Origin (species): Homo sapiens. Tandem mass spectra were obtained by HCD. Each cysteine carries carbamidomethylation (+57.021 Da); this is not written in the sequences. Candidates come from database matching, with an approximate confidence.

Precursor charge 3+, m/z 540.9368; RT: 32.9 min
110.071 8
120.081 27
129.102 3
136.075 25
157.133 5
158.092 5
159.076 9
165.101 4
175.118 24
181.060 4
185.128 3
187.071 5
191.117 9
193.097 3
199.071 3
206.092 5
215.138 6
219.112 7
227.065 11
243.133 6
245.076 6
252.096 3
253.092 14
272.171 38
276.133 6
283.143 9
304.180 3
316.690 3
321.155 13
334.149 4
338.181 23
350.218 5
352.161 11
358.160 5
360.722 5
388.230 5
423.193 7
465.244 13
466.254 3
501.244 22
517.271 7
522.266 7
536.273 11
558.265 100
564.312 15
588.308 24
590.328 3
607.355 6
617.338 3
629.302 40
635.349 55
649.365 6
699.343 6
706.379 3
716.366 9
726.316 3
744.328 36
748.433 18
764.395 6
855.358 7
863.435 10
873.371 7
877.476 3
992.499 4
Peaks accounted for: 175.12 y1, 338.18 y2, 501.24 y3, 558.27 y4, 629.30 y5, 744.33 y6, 873.37 y7, 350.22 b3, 465.24 b4, 564.31 b5, 635.35 b6, 748.43 b7, 877.48 b8, 992.50 b9, 158.09 y1-NH3, 321.16 y2-NH3, 726.32 y6-H2O, 855.36 y7-H2O, 617.34 b6-H2O, 607.36 a6, 157.13 AL-CO internal, 159.08 DA-CO internal, 185.13 AL internal, 187.07 DA internal, 215.14 LE-CO internal, 227.07 ED-H2O internal, 243.13 LE internal, 245.08 ED internal, 253.09 HD internal, 352.16 VHD internal, 358.16 LED internal, 110.07 Imm-H, 136.08 Imm-Y
Putative IDs:
1. LVHDVALEDAGYYR | 99%
Formula: C73H109N19O23
Calculated monoisotopic mass: 1619.7944 Da
Share of listed intensity explained: 68%
Bond coverage: 11 of 13
From protein: Interleukin-1 receptor type 2 (IL1R2, P27930)
Position in protein: 193-206
Taxon: Homo sapiens